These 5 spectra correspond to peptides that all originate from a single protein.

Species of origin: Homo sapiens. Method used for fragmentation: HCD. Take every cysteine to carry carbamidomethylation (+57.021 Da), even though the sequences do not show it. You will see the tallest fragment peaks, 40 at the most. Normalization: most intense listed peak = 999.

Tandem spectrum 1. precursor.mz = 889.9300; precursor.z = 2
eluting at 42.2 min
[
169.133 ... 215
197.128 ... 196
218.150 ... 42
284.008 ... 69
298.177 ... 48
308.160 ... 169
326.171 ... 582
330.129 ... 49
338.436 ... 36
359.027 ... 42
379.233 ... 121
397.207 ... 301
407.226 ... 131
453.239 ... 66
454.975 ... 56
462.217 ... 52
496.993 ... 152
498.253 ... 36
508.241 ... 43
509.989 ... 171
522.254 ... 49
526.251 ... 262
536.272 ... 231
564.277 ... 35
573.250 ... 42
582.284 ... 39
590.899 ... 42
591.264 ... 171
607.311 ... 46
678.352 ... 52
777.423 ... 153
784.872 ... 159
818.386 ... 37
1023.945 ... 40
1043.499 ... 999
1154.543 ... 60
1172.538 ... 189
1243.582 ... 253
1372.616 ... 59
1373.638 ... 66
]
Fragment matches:
ion	m/z
y2 +AK	218.150
y4 +DE	462.217
y5 +E	591.264
y7 +NI	818.386
y9 +PQ	1043.499
y9^2	522.254
y10 +E	1172.538
y11 +A	1243.582
y12 +E	1372.616
y14^2 +PV	784.872
b3 +[Gln->pyro-Glu]-QVP	308.160
b4 +V	407.226
b5 +E	536.272
b6 +A	607.311
y5-18	573.250
y10-18	1154.543
a4	379.233
internal-VP-28	169.133
internal-VP	197.128
internal-PVE	326.171
internal-EAE	330.129
internal-PVEA	397.207
internal-PVEAE	526.251
internal-PQNIE	582.284
Peptide candidates:
- [Gln->pyro-Glu]-QVPVEAEPQNIEDEAK - high

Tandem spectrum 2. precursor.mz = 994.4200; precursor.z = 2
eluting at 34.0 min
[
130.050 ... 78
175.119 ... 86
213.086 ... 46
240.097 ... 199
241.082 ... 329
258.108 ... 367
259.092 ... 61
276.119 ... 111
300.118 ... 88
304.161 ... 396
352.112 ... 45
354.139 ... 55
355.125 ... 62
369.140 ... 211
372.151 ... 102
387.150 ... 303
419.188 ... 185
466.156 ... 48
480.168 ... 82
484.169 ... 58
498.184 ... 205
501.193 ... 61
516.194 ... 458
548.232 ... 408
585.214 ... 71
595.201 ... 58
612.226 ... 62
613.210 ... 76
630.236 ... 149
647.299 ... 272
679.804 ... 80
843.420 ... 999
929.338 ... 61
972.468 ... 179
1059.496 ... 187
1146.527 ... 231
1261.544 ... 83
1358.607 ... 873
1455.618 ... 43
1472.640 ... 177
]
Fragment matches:
ion	m/z
y1 +R	175.119
y2 +E	304.161
y3 +D	419.188
y4 +E	548.232
y5 +V	647.299
y7 +PV	843.420
y8 +E	972.468
y9 +S	1059.496
y10 +S	1146.527
y11 +D	1261.544
y12 +P	1358.607
y12^2	679.804
y13 +N	1472.640
b1 +[Acetyl]-S	130.050
b2 +E	259.092
b3 +Q	387.150
b4 +E	516.194
b5 +N	630.236
b8 +PDS	929.338
y13-17	1455.618
b2-18	241.082
b3-18	369.140
b4-18	498.184
b5-18	612.226
b5-17	613.210
internal-PD	213.086
internal-EQ-18	240.097
internal-EQ	258.108
internal-PDS	300.118
internal-QEN-18	354.139
internal-QEN	372.151
internal-EQEN	501.193
Peptide candidates:
- [Acetyl]-SEQENPDSSEPVVEDER - high

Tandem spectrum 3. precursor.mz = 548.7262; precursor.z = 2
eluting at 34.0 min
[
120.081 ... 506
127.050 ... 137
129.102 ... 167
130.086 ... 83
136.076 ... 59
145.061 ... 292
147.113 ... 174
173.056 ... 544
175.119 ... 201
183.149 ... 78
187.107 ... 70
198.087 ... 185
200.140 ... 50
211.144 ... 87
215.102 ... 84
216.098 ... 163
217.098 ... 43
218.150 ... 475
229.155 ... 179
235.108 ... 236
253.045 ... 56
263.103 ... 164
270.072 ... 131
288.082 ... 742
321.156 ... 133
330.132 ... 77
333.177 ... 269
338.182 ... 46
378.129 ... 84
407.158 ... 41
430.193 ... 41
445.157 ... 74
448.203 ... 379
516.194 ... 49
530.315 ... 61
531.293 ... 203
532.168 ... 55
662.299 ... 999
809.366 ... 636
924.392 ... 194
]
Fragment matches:
ion	m/z
y1 +K	147.113
y2 +A	218.150
y3 +D	333.177
y4 +D	448.203
y6 +DV	662.299
y7 +F	809.366
y8 +D	924.392
b2 +DG	173.056
b3 +D	288.082
y1-18	129.102
y1-17	130.086
y2-18	200.140
y4-18	430.193
b3-18	270.072
b5-18	532.168
a2	145.061
internal-DV-28	187.107
internal-DV	215.102
internal-DF-28	235.108
internal-DF	263.103
internal-DVD	330.132
internal-DFD	378.129
internal-DVDD	445.157
immonium F	120.081
Peptide candidates:
- DGDFDVDDAK - high

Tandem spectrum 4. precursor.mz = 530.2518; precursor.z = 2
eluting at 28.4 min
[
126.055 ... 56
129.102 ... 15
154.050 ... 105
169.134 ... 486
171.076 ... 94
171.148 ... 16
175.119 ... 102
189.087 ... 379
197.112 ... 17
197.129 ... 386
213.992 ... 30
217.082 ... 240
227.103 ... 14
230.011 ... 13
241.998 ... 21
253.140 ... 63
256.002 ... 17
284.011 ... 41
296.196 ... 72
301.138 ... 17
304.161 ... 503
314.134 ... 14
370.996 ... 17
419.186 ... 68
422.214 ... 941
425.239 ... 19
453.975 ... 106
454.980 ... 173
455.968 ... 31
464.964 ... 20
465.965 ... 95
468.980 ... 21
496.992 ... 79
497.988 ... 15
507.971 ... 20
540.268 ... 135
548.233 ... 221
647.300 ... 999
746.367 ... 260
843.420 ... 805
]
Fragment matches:
ion	m/z
y1 +R	175.119
y2 +E	304.161
y3 +D	419.186
y4 +E	548.233
y5 +V	647.300
y6 +V	746.367
y7 +P	843.420
y7^2	422.214
b2 +SE	217.082
b3 +P	314.134
a2	189.087
internal-PV-28	169.134
internal-PV	197.129
internal-EP	227.103
internal-PVV	296.196
internal-EPVV	425.239
internal-PVVED	540.268
Peptide candidates:
- SEPVVEDER - high

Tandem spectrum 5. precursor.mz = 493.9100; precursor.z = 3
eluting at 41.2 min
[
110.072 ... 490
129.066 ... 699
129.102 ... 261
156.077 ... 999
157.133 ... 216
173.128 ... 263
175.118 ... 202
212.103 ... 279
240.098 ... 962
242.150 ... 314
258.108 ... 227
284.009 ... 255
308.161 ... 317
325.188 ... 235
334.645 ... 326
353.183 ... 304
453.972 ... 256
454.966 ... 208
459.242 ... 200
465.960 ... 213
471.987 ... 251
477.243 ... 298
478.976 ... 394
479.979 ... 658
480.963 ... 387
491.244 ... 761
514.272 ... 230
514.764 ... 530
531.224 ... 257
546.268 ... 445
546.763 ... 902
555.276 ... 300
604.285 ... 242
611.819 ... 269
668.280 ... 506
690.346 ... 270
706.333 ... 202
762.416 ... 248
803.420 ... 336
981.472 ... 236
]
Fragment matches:
ion	m/z
y1 +H	156.077
y4 +EM[Oxidation]V	531.224
y5 +H	668.280
y5^2	334.645
y8 +SLL	981.472
y8^2	491.244
y9^2 +Q	555.276
y10^2 +I	611.819
b2 +EQ	258.108
y8-64^2	459.242
y9-18^2	546.268
y9-17^2	546.763
b2-18	240.098
b3-18	353.183
b10-18^2	604.285
internal-QI	242.150
immonium H	110.072
Peptide candidates:
- EQIQSLLHEM[Oxidation]VH - fairly high

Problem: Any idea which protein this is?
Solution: Aspartyl/asparaginyl beta-hydroxylase (ASPH, Q12797).

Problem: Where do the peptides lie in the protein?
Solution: DGDFDVDDAK (95-104), QVPVEAEPQNIEDEAK (133-148), EQIQSLLHEMVH (149-160), SEQENPDSSEPVVEDER (231-247), SEPVVEDER (239-247).

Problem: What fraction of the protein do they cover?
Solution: They cover 55 of 758 residues (7%).